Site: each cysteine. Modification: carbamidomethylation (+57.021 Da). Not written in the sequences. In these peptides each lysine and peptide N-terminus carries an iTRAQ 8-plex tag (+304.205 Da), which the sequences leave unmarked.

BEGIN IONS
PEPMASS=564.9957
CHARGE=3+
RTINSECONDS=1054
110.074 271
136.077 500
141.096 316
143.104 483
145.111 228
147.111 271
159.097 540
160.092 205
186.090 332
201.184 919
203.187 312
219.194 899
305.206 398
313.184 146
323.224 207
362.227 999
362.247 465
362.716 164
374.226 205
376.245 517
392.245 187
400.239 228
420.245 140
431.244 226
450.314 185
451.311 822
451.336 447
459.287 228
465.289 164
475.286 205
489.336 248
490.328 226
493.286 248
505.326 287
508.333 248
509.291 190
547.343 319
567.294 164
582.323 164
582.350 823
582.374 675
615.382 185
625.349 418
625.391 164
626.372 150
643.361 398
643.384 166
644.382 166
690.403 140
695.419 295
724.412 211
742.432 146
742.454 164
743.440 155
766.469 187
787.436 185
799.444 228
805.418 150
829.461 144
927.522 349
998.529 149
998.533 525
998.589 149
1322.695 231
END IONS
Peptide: GPPSVGQAIMK, 0.99
Modified residues: only the fixed ones; Chemical formula: C61[13C]14H129N19[15N]2O20S; Theoretical neutral mass: 1691.9854 Da; Matched intensity: 31%; Bond coverage: 9 of 10; Observed mass: 1691.965 Da; Order taken from the database: P3-S4
Explained peaks:
  451.311 y1+
  582.350 y2+
  695.419 y3+
  766.469 y4+
  362.227 b1+
  459.287 b2+
  643.361 b4+
  742.432 b5+
  799.444 b6+
  927.522 b7+
  998.533 b8+
  625.349 b4-H2O+
  724.412 b5-H2O+
  313.184 int. QAI
  305.206 whole tag

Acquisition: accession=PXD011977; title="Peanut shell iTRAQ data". Sample species: Arachis hypogaea. Sample details: run type: fraction series; material: shell; extract: high-pH reversed-phase peptide fraction; itraq channels: mixed treatment conditions. Digest: trypsin. Instrument: TripleTOF 5600.